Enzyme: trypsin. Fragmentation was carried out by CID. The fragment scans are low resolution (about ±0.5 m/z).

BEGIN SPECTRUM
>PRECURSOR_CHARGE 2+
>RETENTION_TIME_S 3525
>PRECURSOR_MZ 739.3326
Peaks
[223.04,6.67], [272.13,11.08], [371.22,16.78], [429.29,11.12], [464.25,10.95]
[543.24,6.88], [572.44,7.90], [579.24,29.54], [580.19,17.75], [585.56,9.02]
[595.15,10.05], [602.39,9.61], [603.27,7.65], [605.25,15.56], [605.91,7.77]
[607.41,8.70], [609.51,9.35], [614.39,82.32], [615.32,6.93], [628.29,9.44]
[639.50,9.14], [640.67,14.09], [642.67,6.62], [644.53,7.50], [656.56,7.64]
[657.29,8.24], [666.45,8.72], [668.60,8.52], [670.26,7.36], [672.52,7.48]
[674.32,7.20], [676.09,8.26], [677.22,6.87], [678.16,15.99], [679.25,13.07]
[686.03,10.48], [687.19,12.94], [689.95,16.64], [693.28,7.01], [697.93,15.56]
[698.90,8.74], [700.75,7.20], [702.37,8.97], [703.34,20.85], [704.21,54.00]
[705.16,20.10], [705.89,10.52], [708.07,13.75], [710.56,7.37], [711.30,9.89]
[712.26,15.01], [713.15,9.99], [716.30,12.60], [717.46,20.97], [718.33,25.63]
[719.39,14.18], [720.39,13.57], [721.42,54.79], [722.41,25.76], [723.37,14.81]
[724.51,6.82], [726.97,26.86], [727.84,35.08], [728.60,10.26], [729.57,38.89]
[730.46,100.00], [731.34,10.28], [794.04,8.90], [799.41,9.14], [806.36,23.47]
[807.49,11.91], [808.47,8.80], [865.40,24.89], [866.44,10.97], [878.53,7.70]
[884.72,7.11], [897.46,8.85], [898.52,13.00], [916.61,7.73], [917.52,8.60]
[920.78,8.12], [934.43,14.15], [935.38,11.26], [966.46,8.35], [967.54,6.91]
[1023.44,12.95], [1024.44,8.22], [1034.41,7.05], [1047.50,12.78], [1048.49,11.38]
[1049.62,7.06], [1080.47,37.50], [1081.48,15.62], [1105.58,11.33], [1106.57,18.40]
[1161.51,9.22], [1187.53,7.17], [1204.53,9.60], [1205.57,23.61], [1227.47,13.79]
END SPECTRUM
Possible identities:
#1 SYFGGTFDEDAIR (0.99)
Modified residues: none; Chemical formula: C66H92N16O23; Theoretical neutral mass: 1476.6521 Da; Bonds covered: 6 of 12; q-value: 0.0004; Order not fixed by the main ion series: S1-Y2, D8-R13
Peaks accounted for:
730.46  precursor-H2O++
614.39  y11++
1080.47  y10+
718.33  y6+
865.40  y7+
1081.48  y10+ isotope
719.39  y6+ isotope
1227.47  y11+
1023.44  y9+
866.44  y7+ isotope
595.15  b6-H2O+
966.46  y8+
1024.44  y9+ isotope
223.04  a2+